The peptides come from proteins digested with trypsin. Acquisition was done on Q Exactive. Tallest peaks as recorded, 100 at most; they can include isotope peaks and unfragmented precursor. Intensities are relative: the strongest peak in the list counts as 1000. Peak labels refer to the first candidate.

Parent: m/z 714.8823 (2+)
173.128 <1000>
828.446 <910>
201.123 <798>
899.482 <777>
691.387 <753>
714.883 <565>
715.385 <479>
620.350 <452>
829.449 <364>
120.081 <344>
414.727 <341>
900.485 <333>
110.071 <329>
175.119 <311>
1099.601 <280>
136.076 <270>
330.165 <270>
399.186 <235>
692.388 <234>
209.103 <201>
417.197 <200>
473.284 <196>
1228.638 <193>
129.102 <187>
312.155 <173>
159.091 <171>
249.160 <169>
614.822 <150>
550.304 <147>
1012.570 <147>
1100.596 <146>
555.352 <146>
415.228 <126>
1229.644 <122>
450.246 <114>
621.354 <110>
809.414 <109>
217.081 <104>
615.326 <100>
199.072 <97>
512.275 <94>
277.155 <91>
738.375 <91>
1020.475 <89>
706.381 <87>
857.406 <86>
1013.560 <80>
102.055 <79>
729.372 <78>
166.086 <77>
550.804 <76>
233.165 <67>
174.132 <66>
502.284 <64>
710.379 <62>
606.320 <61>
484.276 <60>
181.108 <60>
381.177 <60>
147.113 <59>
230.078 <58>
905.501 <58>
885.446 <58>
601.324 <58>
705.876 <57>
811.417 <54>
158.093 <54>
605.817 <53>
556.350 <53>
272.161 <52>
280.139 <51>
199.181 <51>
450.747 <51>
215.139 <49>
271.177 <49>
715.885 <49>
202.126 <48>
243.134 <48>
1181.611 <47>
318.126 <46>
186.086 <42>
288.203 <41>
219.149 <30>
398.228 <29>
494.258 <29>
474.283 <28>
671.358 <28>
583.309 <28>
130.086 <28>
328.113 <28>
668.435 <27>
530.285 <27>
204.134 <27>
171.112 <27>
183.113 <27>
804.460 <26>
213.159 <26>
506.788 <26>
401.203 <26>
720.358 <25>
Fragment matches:
y1 175.12
y2 288.20
y4 473.28
y5 620.35
y6 691.39
y7 828.45
y7(2+) 414.73
y8 899.48
y8(2+) 450.25
y9 1012.57
y9(2+) 506.79
y10 1099.60
y10(2+) 550.30
y11 1228.64
y11(2+) 614.82
b2 201.12
b3 330.17
b4 417.20
b5 530.29
b6 601.32
b7 738.38
b8 809.41
y1-NH3 158.09
y2-NH3 271.18
y7-NH3 811.42
y11-H2O(2+) 605.82
b2-H2O 183.11
b3-H2O 312.16
b4-H2O 399.19
b5-H2O 512.28
b6-H2O 583.31
b7-H2O 720.36
a2 173.13
a5 502.28
a7 710.38
precursor-H2O(2+) 705.88
precursor(2+) 714.88
int. AH-CO 181.11
int. GQ 186.09
int. ES-H2O 199.07
int. AH 209.10
int. LE-CO 215.14
int. ES 217.08
int. LE 243.13
int. SLA 272.16
int. AHA 280.14
int. ESLA 401.20
immonium E 102.06
immonium H 110.07
immonium F 120.08
a2+i 174.13
b2+i 202.13
y7(2+)+i 415.23
y8(2+)+i 450.75
y4+i 474.28
y10(2+)+i 550.80
y11-H2O(2+)+i 606.32
y11(2+)+i 615.33
y5+i 621.35
y6+i 692.39
precursor-H2O(2+)+i 706.38
precursor(2+)+i 715.39
precursor(2+)+2i 715.89
y7+i 829.45
y8+i 900.49
y10+i 1100.60
y11+i 1229.64
Ranked matches: {"SLESLAHAFGQIR": "99%"}
Modifications: none | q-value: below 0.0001 | Measured neutral mass: 1427.750 Da